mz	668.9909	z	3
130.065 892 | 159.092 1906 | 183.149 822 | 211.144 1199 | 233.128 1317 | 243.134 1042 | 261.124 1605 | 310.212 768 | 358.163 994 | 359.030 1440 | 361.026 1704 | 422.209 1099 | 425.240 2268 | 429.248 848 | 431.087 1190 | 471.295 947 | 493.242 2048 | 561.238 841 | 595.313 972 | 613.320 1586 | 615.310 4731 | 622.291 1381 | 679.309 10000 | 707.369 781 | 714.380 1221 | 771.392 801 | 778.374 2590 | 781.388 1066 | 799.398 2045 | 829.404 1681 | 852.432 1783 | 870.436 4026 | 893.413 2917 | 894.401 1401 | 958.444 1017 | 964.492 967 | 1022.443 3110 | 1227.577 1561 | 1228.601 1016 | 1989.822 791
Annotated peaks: 159.092 [imm(W)], 183.149 [a2], 211.144 [b2], 243.134 [int. LE], 310.212 [b3], 358.163 [int. LED], 422.209 [y3], 425.240 [b4], 429.248 [y4-CH4SO], 493.242 [y4], 595.313 [b6-H2O], 613.320 [b6], 615.310 [y6-CH4SO], 622.291 [y5], 679.309 [y6], 714.380 [y7-CH4SO], 778.374 [y7], 781.388 [b7-H2O], 799.398 [b7], 829.404 [y8-CH4SO], 852.432 [b8-H2O], 870.436 [b8], 893.413 [y8], 958.444 [y9-CH4SO], 1022.443 [y9], 1227.577 [b11]
Proposed sequence: PLVDSTWALEDVGEAM(ox)QK (99%)
Chemical formula: C87H137N21O31S; Monoisotopic mass: 2003.9510 Da; Precursor error: -0.1 ppm; Intensity explained: 78%

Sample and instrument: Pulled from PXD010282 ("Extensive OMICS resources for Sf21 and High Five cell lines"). Species in the dataset: Spodoptera frugiperda and Trichoplusia ni. Recorded for this sample: strain: High Five; material: cells; extract: tryptic peptides, high pH reversed-phase prefractionated; method: MaxQuant Andromeda peak list, HCD FTMS. Proteins were cut into peptides with trypsin. Fragments with a clear isotope pattern were recalculated as singly charged ions.